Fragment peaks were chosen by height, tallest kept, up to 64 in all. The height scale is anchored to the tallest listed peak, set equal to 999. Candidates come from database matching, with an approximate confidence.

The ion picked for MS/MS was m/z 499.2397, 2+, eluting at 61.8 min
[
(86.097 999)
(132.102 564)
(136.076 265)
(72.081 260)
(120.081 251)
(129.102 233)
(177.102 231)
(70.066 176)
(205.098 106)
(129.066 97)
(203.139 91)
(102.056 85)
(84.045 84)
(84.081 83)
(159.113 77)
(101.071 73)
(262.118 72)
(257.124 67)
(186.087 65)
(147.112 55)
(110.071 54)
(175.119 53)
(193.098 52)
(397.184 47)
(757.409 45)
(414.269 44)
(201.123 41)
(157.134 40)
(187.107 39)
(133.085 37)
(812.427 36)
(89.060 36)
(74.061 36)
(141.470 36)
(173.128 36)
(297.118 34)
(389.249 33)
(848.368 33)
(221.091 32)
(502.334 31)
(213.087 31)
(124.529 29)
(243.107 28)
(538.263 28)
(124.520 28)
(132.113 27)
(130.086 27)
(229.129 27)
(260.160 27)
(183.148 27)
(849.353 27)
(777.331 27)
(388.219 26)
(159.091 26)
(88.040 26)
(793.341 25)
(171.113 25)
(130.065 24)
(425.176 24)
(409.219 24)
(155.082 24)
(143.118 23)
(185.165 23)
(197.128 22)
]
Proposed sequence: GFGYGQGAGAL (prob. 99%)
Molecular formula: C45H64N12O14
Calculated mass: 996.4665 Da
Backbone bonds with an ion: 7 of 10
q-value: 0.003
Protein match: Cysteine and glycine-rich protein 2 (CSRP2, Q16527)
Position in protein: 179-189
Neutral mass: 996.465 Da
Order not shown by the fragments: G1-F2, G5-Q6, G7-A8
Ion assignments: 84.045 -> Q-NH3 immonium | 86.097 -> L/I immonium | 101.071 -> Q immonium | 120.081 -> F immonium | 129.066 -> int(GA) | 132.102 -> y1 | 136.076 -> Y immonium | 177.102 -> a2 | 186.087 -> int(GQ) | 193.098 -> int(GY-CO) | 203.139 -> y2 | 205.098 -> b2 | 221.091 -> int(GY) | 243.107 -> int(GQG) | 257.124 -> int(QGA) | 260.160 -> y3 | 262.118 -> b3 | 388.219 -> y5 | 397.184 -> a4 | 425.176 -> b4 | 777.331 -> b9-H2O | 848.368 -> b10-H2O | 849.353 -> b10-NH3

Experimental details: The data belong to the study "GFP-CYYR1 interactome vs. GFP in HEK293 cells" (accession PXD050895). The sample is from Homo sapiens. The sample: strain: HEK293; material: cell lysate; extract: GFP-Trap affinity pull-down. Protease used: trypsin. Acquisition: HCD on Q Exactive HF-X.